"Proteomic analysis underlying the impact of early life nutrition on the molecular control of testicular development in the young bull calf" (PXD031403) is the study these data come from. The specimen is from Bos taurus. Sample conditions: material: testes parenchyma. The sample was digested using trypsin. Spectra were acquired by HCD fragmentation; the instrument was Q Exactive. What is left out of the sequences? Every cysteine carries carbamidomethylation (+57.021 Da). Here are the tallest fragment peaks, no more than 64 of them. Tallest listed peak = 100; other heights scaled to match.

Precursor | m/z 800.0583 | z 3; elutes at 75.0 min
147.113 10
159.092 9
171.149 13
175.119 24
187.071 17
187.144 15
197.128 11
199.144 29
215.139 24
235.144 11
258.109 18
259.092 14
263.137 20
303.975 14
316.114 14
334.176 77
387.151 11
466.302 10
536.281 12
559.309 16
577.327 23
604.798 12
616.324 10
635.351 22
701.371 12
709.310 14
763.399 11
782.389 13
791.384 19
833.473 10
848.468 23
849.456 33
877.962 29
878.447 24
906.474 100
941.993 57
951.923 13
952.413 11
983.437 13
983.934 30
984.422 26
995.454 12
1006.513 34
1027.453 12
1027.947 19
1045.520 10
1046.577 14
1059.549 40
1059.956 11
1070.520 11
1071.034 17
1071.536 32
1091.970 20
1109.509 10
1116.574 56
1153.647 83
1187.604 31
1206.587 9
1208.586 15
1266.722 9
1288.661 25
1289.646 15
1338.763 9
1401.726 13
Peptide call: AGEEEAGGPERPGDVVNVVFVDR (0.90)
Elemental formula: C102H160N30O37; Theoretical neutral mass: 2397.1561 Da; Mass error: -1.2 ppm; Bond coverage: 10 of 22; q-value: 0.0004; Source protein: Ferredoxin-2, mitochondrial (FDX2, Q05B51); Species: Bos taurus; Neutral mass: 2397.153 Da; Peptide ends: one end was not made by the enzyme; Order not shown by the fragments: A1-E3, P9-V16, N17-V18, F20-D22
Assigned peaks:
175.119 y1+
258.109 b3+
316.114 internal-GEE
387.151 b4+
536.281 y4+
635.351 y5+
848.468 y7+
849.456 y15++
877.962 y16++
906.474 y17++
941.993 y18++
1006.513 y19++
1071.034 y20++
1071.536 y20++ isotope